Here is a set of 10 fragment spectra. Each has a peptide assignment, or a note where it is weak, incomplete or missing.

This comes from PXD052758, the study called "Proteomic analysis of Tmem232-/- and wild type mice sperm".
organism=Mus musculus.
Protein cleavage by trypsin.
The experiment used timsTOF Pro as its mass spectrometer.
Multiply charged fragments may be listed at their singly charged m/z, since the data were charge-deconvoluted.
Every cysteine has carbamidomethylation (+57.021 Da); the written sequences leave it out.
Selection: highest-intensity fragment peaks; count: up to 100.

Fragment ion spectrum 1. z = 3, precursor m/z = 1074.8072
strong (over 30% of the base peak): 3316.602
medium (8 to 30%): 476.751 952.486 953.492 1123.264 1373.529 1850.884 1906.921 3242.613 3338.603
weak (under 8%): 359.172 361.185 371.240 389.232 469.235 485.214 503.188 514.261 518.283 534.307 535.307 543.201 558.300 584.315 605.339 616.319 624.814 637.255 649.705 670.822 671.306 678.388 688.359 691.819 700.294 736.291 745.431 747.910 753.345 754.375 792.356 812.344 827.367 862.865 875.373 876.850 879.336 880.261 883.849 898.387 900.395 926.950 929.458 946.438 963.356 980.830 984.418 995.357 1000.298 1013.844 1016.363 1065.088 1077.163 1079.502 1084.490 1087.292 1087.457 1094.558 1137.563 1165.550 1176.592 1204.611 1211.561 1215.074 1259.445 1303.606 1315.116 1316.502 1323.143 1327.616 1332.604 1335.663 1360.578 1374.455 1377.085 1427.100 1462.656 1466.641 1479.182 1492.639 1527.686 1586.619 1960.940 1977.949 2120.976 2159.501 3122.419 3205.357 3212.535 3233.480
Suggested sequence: FGCCYDNVASAAGPLGEGCVGQPSYAYPVR
Estimated probability: 90%
Other candidates: none in contention
Assignments: 1373.529: b13, 1906.921: y18, 476.751: y8²⁺, 952.486: y8, 1016.363: b8, 1977.949: y19, 371.240: y3, 1316.502: b12, 1137.563: y10, 1960.940: y19-NH3, 534.307: y4, 605.339: y5

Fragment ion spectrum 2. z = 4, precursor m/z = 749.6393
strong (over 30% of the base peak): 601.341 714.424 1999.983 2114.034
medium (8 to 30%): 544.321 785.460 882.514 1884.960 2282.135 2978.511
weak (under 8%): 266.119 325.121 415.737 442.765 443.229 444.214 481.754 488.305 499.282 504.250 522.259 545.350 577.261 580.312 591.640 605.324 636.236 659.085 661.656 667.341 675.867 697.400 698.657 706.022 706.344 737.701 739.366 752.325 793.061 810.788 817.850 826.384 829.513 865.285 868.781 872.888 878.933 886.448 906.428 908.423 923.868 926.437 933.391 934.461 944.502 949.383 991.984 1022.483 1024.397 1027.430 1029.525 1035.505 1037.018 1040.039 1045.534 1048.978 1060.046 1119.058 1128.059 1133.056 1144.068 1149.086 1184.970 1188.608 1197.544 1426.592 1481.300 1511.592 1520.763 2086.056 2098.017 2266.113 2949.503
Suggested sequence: SNYRPLVSYQPHLDTLDNPAIGQQIR
Estimated probability: 90%
Other candidates: none in contention
Assignments: 2114.034: b18, 714.424: y6, 601.341: y5, 1999.983: b17, 2282.135: b20, 882.514: y8, 785.460: y7, 544.321: y4, 1884.960: b16, 886.448: b15²⁺, 737.701: b19³⁺, 1133.056: b20-NH3²⁺, 697.400: y6-NH3, 667.341: b17³⁺, 1040.039: y18²⁺, 934.461: b16-NH3²⁺, 415.737: b7²⁺, 991.984: b17-NH3²⁺

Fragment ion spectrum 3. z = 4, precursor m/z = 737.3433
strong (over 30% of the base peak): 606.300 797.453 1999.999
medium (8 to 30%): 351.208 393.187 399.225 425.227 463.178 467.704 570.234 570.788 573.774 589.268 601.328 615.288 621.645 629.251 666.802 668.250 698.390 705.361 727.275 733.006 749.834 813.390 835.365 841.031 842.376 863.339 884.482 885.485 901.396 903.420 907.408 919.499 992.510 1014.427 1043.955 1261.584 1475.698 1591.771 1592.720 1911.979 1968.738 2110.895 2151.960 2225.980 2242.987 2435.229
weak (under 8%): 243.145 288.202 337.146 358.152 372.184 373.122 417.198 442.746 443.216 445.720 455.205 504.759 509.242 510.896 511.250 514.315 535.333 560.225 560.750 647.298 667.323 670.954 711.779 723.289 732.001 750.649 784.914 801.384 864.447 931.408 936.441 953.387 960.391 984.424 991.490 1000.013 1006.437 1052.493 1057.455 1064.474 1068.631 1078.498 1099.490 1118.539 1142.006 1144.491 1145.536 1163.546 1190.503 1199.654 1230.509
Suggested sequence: VKPTHTMVNCWFCNHDTLVPYGNR
Estimated probability: 90%
Other candidates: none in contention
Assignments: 606.300: y5, 1592.720: y13, 589.268: y5-NH3, 705.361: y6, 2151.960: y17, 919.499: y8, 813.390: b20³⁺, 1014.427: b16²⁺, 2110.895: b17-H2O, 841.031: y20³⁺, 1142.006: y18²⁺, 509.242: y4, 667.323: internal PTHTMV, 560.225: internal VNCW, 991.490: b9-NH3, 504.759: b9²⁺

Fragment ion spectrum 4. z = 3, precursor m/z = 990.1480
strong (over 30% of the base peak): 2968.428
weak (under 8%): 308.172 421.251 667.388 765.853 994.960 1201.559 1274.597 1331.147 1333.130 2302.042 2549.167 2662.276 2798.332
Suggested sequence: AVHLFVDSLVNQDKPSFAFQCTDSSR
Estimated probability: 60%
Other candidates: none in contention
Assignments: 2968.428: precursor, 2798.332: y24, 421.251: b4, 667.388: b6, 308.172: b3, 765.853: y13²⁺, 1331.147: y23²⁺, 2302.042: y20, 1274.597: y22²⁺

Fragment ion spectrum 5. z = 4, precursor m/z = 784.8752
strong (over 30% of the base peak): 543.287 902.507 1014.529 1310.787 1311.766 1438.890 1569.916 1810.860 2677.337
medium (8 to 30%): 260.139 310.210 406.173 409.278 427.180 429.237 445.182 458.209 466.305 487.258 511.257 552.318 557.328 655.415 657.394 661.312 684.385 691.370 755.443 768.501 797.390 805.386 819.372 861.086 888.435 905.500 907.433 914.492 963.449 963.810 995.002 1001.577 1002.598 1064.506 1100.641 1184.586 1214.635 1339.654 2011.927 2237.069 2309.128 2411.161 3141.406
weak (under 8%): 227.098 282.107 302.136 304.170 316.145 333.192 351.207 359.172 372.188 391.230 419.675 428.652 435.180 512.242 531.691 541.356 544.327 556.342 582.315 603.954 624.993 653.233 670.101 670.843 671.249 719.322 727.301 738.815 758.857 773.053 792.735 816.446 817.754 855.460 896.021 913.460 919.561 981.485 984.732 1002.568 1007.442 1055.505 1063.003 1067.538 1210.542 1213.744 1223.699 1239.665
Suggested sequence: CSPDPGLTALLSDHRGATYAFTGSHYWR
Estimated probability: 90%
Other candidates: none in contention
Assignments: 2677.337: y24, 2011.927: y17, 2309.128: y20, 661.312: y4, 805.386: y6, 963.810: y26³⁺, 1063.003: y18²⁺, 758.857: y13²⁺, 603.954: y15³⁺, 727.301: b7

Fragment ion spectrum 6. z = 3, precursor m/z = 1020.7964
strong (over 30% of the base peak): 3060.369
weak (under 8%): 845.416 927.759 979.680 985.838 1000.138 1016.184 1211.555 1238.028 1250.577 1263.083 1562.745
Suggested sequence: YSNDCFNQWGVKPRPHWMTTMYGGK
Estimated probability: 60%
Other candidates: none in contention
Assignments: 3060.369: precursor, 845.416: y14²⁺, 1211.555: y10

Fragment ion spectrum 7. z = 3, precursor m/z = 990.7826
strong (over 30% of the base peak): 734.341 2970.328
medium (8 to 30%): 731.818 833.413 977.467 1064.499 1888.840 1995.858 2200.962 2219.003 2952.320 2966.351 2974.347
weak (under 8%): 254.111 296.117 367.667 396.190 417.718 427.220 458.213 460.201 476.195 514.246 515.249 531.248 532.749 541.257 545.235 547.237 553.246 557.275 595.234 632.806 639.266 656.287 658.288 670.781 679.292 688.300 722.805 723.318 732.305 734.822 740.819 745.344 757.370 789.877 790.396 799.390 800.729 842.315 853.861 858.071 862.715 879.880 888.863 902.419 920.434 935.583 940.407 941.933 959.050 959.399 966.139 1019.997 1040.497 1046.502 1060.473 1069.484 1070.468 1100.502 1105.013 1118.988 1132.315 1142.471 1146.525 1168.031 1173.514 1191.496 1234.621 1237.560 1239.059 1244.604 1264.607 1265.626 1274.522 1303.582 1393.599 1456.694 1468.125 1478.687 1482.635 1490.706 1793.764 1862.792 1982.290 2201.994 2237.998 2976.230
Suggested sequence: EDKSPSEESTTTTSPESISGSVPSSGSSGR
Estimated probability: 90%
Other candidates: none in contention
Assignments: 734.341: y8, 2970.328: precursor, 1064.499: y12, 977.467: y11, 2219.003: b22-H2O, 833.413: y9, 731.818: b14-H2O²⁺, 1888.840: b18-H2O, 1490.706: y16, 1046.502: y12-H2O, 1393.599: b13, 460.201: b4, 740.819: b14²⁺, 888.863: b17-NH3²⁺, 1069.484: b21²⁺, 1793.764: b17, 1274.522: b12-H2O, 688.300: b13-H2O²⁺, 632.806: y14²⁺, 732.305: b14-NH3²⁺, 853.861: b16²⁺, 920.434: y10, 1118.988: b22²⁺, 1264.607: y14, 532.749: y12²⁺, 902.419: y10-H2O, 1060.473: b21-H2O²⁺, 1191.496: b11, 427.220: internal PESI, 514.246: internal PESIS, 1173.514: b11-H2O

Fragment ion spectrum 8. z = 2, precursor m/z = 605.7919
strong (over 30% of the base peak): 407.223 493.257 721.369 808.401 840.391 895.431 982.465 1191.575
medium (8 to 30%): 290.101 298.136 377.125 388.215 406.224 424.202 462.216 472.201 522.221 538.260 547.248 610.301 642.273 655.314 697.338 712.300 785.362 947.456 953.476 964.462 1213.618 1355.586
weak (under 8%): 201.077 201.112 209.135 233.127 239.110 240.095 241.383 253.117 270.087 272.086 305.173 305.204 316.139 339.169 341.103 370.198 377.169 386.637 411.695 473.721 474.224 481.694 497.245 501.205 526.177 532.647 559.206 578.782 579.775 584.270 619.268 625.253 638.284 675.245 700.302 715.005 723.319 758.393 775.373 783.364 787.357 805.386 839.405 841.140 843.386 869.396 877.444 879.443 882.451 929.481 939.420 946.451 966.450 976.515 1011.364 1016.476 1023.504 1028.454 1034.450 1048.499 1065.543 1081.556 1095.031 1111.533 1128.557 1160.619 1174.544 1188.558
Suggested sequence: DLSSSDLSTASK
Estimated probability: 99%
Other candidates: none in contention
Assignments: 982.465: y10, 895.431: y9, 808.401: y8, 493.257: y5, 721.369: y7, 472.201: b5-H2O, 377.125: internal SSSD, 964.462: y10-H2O, 298.136: b3-H2O, 388.215: y4-H2O, 406.224: y4, 700.302: b7-H2O

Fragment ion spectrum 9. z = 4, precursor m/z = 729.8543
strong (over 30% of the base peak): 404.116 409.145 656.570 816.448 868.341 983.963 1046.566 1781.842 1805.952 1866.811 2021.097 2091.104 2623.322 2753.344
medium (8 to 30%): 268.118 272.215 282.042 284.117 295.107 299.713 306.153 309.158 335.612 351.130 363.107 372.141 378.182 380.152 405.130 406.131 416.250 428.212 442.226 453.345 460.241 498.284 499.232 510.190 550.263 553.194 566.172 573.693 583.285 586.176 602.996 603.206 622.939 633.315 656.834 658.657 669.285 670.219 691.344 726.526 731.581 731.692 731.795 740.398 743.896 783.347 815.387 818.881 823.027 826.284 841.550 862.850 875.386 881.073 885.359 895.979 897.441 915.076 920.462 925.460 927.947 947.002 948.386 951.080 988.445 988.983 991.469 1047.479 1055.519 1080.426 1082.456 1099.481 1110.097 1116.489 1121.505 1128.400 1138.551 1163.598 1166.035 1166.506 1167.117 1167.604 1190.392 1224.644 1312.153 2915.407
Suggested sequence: YMCENQATISSKLQTCCDKPLLKK
Estimated probability: 90%
Other candidates: none in contention
Assignments: 1805.952: y15, 2753.344: y23, 2091.104: y18, 816.448: y13²⁺, 826.284: b6, 841.550: y7, 299.713: y5²⁺, 743.896: y12-NH3²⁺, 295.107: b2, 740.398: y19³⁺, 726.526: y6, 818.881: b14-H2O²⁺, 566.172: b4-H2O, 1110.097: y19²⁺, 1167.117: y20²⁺

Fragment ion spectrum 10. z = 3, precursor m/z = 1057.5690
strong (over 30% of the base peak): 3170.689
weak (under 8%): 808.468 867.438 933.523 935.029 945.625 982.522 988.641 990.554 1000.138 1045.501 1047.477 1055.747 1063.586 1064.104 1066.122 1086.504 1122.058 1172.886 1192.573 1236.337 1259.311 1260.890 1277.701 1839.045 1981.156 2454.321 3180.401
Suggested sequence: NIVLIQLHHPVIYSTHIFPACVPDGTTK
Estimated probability: 60%
Other candidates: none in contention
Assignments: 3170.689: precursor, 1045.501: y10, 933.523: b16²⁺, 2454.321: b21, 1192.573: y11